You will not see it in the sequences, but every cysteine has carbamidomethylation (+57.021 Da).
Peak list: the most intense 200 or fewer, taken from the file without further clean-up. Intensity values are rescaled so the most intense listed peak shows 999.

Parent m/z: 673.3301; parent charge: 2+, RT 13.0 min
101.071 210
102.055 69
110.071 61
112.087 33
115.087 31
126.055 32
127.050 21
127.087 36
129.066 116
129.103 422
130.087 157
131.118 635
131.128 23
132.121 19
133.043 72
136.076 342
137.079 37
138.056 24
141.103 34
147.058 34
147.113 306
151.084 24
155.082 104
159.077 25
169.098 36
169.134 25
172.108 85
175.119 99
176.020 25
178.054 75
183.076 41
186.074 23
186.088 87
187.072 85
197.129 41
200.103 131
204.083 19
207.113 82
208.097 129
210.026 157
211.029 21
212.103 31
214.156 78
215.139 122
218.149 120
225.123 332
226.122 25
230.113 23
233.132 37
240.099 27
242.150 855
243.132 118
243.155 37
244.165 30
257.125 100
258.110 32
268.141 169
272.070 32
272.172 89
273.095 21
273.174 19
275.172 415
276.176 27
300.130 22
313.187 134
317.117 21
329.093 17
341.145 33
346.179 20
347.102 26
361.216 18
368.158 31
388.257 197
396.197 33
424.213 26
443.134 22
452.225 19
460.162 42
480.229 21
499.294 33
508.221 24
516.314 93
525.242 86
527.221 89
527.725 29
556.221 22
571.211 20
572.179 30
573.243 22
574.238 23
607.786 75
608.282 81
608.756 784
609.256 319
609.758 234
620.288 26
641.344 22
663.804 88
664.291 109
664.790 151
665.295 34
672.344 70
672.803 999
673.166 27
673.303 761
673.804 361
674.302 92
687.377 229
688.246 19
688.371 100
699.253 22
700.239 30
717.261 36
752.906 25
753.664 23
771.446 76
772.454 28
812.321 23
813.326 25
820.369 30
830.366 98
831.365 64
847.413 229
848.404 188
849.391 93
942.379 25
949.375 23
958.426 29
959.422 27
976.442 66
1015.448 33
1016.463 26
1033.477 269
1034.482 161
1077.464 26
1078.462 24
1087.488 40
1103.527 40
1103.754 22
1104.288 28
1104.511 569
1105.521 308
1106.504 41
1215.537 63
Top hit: LQAGQ[Deamidated]CGNQIGAK, 50%; else IQAGQ[Deamidated]CGNQIGAK, 50%
Matched peaks for the leading candidate: 242.150 = b2, 1104.511 = y11, 129.103 = y1-18, 275.172 = y3, 225.123 = b2-17, 1105.521 = y11 13C, 147.113 = y1, 1033.477 = y10, 687.377 = y7, 847.413 = y8, 101.071 = imm. Q, 388.257 = y4, 1034.482 = y10 13C, 130.087 = y1-17, 313.187 = b3, 218.149 = y2, 257.125 = internal QAG, 516.314 = y5, 608.282 = y12-17^2, 214.156 = a2, 133.043 = imm. C(cam), 976.442 = y9, 1215.537 = y12-17, 460.162 = internal CGNQ, 1087.488 = y11-17, 243.155 = b2 13C, 499.294 = y5-17, 258.110 = internal AGQ[Deamidated], 276.176 = y3 13C, 347.102 = internal GQ[Deamidated]C, 424.213 = y8^2, 813.326 = b8-17, 812.321 = b8-18, 300.130 = internal GNQ

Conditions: Sample: Homo sapiens. Sample conditions: run type: fraction series; material: post-mortem brain tissue; clinical group: dementia; fraction: ERLIC fraction 06. Dissociation method: HCD.